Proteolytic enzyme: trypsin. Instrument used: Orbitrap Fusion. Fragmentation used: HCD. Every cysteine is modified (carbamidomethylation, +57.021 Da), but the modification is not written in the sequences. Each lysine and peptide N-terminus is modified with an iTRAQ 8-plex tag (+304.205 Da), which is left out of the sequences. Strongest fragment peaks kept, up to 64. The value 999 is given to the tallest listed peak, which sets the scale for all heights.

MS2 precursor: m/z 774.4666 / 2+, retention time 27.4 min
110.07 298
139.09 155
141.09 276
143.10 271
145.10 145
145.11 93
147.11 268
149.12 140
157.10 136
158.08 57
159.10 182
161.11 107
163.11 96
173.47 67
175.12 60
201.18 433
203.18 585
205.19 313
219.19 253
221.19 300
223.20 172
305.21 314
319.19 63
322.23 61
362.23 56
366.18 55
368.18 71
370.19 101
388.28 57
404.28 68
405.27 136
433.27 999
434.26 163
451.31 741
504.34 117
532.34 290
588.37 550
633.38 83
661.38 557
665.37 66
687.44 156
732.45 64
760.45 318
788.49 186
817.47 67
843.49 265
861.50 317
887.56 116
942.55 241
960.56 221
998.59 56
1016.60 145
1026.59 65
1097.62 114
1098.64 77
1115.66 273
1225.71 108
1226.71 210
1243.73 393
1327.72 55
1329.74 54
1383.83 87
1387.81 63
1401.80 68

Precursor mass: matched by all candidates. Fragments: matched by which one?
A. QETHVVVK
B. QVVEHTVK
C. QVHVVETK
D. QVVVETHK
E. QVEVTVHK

Result: E, QVEVTVHK. Matched b and y ions per candidate: 4 for A, 8 for B, 7 for C, 8 for D and 14 for E.

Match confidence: 0.99
Matched peaks: {"immonium H": 110.07, "intact tag": 305.21, "a1": 405.27, "b1": 433.27, "y1": 451.31, "a2": 504.34, "b2": 532.34, "y2": 588.37, "a3": 633.38, "b3": 661.38, "y3": 687.44, "a4": 732.45, "b4": 760.45, "y4": 788.49, "b5-H2O": 843.49, "b5": 861.50, "y5": 887.56, "b6-H2O": 942.55, "b6": 960.56, "y6-H2O": 998.59, "y6": 1016.60, "b7": 1097.62, "y7-NH3": 1098.64, "y7": 1115.66}